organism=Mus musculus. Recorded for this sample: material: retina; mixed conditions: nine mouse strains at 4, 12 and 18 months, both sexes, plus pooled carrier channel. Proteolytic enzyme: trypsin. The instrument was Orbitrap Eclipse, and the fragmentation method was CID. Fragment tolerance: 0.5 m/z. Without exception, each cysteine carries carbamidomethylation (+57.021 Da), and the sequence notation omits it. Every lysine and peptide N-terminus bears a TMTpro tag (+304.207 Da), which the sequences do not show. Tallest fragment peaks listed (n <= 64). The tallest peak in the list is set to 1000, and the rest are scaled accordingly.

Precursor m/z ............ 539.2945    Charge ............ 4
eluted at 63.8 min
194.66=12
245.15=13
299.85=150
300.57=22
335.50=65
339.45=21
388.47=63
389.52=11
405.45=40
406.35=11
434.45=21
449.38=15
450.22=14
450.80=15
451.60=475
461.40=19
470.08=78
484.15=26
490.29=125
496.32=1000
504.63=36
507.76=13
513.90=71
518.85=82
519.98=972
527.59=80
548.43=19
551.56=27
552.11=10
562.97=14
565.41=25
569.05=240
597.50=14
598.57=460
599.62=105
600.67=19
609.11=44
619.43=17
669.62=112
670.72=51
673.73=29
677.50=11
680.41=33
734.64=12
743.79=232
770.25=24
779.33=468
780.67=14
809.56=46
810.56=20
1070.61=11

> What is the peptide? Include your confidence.
1. EMDEEDKAFK (confidence 99%)

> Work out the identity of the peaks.
- 299.85: y2^2+
- 335.50: y3^2+
- 434.45: b1
- 451.60: y1
- 470.08: b5^2+
- 527.59: b6^2+
- 551.56: y4^2+
- 565.41: b2
- 598.57: y2
- 599.62: y2 M+1
- 609.11: y5^2+
- 669.62: y3
- 670.72: y3 M+1
- 673.73: y6^2+
- 680.41: b3
- 743.79: b7^2+
- 770.25: b8-H2O^2+
- 779.33: b8^2+
- 809.56: b4
- 810.56: b4 M+1

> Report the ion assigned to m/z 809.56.
The peak at m/z 809.56 is b4: the first 4 residues (EMDE), charge 1+.

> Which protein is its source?
Translation machinery-associated protein 7 (Tma7, Q8K003), residues 21 to 30.

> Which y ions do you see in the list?
y1, y2, y3, y4, y5 and y6.

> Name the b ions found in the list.
b1, b2, b3, b4, b5, b6, b7 and b8.